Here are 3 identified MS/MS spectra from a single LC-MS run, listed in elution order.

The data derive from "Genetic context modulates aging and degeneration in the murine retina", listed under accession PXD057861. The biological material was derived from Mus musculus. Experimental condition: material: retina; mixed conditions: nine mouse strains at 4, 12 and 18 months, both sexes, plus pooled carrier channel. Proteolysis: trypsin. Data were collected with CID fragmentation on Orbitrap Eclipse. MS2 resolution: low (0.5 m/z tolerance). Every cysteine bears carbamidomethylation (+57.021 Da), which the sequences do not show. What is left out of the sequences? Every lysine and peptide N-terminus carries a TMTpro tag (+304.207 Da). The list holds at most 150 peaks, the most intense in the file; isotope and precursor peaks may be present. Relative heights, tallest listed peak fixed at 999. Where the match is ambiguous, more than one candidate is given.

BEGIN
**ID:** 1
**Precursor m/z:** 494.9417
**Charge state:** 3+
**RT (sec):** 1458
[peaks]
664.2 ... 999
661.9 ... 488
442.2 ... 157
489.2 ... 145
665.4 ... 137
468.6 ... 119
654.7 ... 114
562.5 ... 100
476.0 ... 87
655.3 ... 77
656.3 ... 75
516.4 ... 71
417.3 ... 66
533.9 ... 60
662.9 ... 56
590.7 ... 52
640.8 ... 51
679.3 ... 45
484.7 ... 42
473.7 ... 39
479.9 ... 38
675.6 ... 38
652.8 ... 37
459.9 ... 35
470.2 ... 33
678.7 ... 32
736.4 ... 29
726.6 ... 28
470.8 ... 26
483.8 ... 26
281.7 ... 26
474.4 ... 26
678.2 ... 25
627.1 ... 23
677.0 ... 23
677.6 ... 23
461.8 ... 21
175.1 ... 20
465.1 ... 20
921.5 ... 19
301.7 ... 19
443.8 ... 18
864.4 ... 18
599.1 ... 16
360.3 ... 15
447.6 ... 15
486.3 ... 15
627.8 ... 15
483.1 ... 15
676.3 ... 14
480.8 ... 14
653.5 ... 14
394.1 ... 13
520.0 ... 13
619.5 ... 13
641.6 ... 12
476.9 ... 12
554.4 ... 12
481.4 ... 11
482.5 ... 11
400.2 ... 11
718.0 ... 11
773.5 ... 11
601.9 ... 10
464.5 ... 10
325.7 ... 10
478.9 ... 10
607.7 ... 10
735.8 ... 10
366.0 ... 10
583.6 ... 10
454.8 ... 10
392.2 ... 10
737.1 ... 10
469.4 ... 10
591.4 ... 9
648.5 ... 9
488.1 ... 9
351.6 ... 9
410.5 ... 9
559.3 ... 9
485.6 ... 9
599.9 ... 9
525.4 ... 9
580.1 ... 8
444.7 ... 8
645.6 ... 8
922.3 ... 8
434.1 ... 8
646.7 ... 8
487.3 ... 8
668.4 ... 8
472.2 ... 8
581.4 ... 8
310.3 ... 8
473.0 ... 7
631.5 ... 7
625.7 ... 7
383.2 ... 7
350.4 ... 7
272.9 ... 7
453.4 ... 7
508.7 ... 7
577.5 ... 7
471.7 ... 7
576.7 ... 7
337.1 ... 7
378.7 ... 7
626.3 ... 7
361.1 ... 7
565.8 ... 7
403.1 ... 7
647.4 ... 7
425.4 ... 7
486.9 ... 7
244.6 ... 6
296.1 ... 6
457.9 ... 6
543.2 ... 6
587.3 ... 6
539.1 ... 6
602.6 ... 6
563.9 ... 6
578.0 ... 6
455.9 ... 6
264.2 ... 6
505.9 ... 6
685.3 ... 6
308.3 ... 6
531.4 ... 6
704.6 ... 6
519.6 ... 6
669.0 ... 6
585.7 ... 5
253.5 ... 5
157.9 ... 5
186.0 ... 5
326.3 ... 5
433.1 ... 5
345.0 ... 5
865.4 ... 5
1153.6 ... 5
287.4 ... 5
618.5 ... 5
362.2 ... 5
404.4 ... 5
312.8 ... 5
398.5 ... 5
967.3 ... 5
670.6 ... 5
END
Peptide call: SR(me)GQGYVGGQR
Match confidence: 0.85
PTMs: methylation on R2
Share of listed intensity explained: 16%
Order not shown by the fragments: S1-R2, G3-Q4, G8-Q10
Assignments: y(1) at 175.1 | y(4) at 417.3 | y(5) at 516.4 | y(6) at 679.3 | y(7) at 736.4 | b(2)++ at 281.7 | b(6)++ at 484.7 | b(7)++ at 533.9 | b(10)++ at 654.7 | b(2) or b(8)++ at 562.5 | p-H2O+++ at 489.2

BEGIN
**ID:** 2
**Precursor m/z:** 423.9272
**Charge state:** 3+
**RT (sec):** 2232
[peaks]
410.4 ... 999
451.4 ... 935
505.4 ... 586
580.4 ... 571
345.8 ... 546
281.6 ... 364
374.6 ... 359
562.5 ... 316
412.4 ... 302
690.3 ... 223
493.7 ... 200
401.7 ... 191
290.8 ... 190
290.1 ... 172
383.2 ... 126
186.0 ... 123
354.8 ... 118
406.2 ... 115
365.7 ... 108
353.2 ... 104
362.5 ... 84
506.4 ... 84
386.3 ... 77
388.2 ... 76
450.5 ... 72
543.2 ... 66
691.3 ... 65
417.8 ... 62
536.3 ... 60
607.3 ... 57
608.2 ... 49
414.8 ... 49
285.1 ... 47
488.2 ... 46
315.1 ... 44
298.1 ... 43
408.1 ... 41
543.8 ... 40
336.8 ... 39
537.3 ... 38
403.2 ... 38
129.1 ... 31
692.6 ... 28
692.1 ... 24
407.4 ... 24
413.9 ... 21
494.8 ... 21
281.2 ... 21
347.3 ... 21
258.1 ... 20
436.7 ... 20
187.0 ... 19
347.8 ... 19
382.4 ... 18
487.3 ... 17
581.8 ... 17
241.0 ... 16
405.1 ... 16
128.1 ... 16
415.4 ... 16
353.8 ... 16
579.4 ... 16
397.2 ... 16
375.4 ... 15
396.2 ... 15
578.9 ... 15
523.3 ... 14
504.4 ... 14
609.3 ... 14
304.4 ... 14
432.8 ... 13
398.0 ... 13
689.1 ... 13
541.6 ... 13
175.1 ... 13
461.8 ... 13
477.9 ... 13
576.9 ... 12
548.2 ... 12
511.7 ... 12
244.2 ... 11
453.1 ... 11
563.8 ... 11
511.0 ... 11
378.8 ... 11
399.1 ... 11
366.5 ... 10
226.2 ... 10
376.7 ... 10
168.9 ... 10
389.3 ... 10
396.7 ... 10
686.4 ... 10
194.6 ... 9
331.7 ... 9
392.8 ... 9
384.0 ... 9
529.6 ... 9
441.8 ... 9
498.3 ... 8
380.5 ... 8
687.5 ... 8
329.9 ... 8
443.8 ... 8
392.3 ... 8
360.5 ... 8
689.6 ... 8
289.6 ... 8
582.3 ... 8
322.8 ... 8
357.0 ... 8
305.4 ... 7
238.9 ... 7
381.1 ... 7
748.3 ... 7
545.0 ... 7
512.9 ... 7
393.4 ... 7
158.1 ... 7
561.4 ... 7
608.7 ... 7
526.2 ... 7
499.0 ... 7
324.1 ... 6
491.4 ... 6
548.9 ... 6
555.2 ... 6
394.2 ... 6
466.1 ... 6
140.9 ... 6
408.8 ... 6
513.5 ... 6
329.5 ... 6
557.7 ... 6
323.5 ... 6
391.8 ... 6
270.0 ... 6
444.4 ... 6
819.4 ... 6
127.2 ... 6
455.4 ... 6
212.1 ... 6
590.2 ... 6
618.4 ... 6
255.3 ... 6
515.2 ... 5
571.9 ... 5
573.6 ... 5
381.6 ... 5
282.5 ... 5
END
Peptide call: LSGEGAK
Match confidence: 0.90
PTMs: only the fixed ones
Share of listed intensity explained: 44%
Order not shown by the fragments: L1-S2
Assignments: y(1) at 451.4 | y(3)++ at 290.1 | y(4)++ at 354.8 | y(5)++ at 383.2 | b(2) at 505.4 | b(3) at 562.5 | b(5)++ at 374.6 | b(6)++ at 410.4 | b(5)-H2O++ at 365.7 | b(6)-H2O++ or b(6)-NH3++ at 401.7 | b(2) iso1 at 506.4

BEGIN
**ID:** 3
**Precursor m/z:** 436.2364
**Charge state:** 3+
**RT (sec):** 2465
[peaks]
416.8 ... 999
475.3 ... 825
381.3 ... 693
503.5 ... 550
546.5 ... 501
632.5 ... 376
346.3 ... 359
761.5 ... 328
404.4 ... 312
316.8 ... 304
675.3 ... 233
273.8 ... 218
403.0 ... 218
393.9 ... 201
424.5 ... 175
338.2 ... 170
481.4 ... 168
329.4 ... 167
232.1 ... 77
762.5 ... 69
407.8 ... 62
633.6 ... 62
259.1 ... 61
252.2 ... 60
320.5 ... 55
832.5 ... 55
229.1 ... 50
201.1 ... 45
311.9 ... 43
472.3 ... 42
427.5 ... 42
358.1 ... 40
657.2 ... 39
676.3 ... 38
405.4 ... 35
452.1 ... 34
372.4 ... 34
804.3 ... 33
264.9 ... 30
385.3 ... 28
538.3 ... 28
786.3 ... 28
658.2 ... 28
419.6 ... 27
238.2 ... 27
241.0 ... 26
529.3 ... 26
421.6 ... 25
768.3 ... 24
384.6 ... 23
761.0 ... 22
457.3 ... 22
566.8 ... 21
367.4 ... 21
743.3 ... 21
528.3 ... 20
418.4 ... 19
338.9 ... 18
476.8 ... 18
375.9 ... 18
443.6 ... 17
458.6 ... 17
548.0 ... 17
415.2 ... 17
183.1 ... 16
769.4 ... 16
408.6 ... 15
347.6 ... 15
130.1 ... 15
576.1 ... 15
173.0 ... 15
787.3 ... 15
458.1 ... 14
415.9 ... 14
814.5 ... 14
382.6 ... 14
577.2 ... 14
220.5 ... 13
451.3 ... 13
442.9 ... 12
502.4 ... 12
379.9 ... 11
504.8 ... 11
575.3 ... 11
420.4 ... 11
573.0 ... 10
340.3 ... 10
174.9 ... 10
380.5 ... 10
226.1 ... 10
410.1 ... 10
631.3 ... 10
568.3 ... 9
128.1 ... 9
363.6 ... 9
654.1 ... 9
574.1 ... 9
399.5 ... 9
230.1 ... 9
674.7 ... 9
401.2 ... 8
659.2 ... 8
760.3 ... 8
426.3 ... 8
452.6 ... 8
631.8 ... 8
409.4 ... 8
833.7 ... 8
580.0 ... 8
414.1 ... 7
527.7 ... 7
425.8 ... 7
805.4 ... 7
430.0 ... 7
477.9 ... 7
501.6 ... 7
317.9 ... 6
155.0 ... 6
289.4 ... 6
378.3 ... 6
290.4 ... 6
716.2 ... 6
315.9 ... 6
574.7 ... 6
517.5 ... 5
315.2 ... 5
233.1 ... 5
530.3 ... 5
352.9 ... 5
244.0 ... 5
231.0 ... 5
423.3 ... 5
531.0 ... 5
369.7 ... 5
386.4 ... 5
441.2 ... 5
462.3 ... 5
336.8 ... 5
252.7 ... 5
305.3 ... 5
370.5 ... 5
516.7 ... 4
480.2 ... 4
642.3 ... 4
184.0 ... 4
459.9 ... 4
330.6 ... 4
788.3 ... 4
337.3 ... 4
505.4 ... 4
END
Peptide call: VVEEAENGR
Match confidence: 0.99
PTMs: only the fixed ones
Share of listed intensity explained: 77%
Order not shown by the fragments: none
Assignments: y(2) at 232.1 | y(3) at 346.3 | y(4) at 475.3 | y(4)++ at 238.2 | y(5) at 546.5 | y(5)++ at 273.8 | y(6) at 675.3 | y(6)++ at 338.2 | y(7)++ at 403.0 | b(1) at 404.4 | b(2) at 503.5 | b(3) at 632.5 | b(3)++ at 316.8 | b(4) at 761.5 | b(4)++ at 381.3 | b(5) at 832.5 | b(5)++ at 416.8 | b(6)++ at 481.4 | b(8)++ at 566.8 | y(4)-H2O at 457.3 | y(7)-H2O++ at 393.9 | y(6)-H2O++ or y(3)-NH3 at 329.4 | b(1) iso1 at 405.4 | b(3) iso1 at 633.6 | y(6) iso1 at 676.3 | b(4) iso1 at 762.5 | b(5) iso1 at 833.7